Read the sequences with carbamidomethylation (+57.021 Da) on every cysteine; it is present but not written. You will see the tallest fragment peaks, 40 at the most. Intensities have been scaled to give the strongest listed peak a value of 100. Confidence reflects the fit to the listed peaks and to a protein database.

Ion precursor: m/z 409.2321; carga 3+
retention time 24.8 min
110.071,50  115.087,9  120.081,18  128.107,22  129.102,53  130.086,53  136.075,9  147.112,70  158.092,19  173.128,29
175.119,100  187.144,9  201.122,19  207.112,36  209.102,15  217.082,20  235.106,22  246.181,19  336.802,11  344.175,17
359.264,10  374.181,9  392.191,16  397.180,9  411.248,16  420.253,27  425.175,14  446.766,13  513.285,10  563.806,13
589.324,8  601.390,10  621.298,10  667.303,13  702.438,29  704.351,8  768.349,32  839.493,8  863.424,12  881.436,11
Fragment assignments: 147.112 [y1 +K]; 246.181 [y2 +V]; 359.264 [y3 +L]; 601.390 [y5 +LE]; 702.438 [y6 +T]; 839.493 [y7 +H]; 420.253 [y7++]; 513.285 [y9++ +DA]; 563.806 [y10++ +T]; 201.122 [b2 +VT]; 129.102 [y1-H2O]; 130.086 [y1-NH3]; 411.248 [y7-H2O++]; 446.766 [y8-H2O++]; 173.128 [a2]; 209.102 [int(AH)]; 217.082 [int(TD)]; 425.175 [int(TDAH)]; 110.071 [Imm-H]
ID: VTDAHTLELVK [confident]
Modified residues: none; Calculated mass: 1224.6714 Da; Precursor mass error: +2.5 ppm; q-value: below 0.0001; Measured neutral mass: 1224.674 Da; Order taken from the database: D3-A4, L7-E8

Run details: Peptides were produced with trypsin as the protease. These are HCD spectra acquired on Q Exactive.